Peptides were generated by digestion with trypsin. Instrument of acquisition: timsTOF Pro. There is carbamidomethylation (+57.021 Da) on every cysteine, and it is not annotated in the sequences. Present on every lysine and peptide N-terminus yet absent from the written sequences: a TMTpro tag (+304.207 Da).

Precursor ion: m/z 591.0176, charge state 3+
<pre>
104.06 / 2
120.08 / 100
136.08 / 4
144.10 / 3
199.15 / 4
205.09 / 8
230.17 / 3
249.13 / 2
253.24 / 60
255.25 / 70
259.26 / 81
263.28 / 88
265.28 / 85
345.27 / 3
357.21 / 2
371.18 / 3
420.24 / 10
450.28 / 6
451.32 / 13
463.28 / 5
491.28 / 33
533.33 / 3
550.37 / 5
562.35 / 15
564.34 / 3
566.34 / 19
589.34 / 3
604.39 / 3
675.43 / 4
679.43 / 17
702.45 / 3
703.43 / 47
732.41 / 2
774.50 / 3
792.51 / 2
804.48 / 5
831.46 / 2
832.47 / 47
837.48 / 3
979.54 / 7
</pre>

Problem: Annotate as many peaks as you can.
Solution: y1+ at 451.32; y2+ at 566.34; y3+ at 679.43; y4+ at 792.51; b1+ at 420.24; b2+ at 491.28; b4+ at 703.43; b5+ at 832.47; b6+ at 979.54; y4-H2O+ at 774.50; a2+ at 463.28; a3+ at 562.35; a4+ at 675.43; a5+ at 804.48; F immonium at 120.08

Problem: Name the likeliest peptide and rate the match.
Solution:
1. DAVIEFLLDK: 99%

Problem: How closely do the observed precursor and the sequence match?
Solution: The theoretical m/z is 591.0214, which gives an error of -6.5 ppm.

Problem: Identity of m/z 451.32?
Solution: That peak, m/z 451.32, is y1+: the last residue (K), charge 1+.

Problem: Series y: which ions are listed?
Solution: y1, y2, y3 and y4.

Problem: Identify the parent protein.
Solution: Replication termination factor 2 (Rtf2, G3HBL4), residues 60 to 69.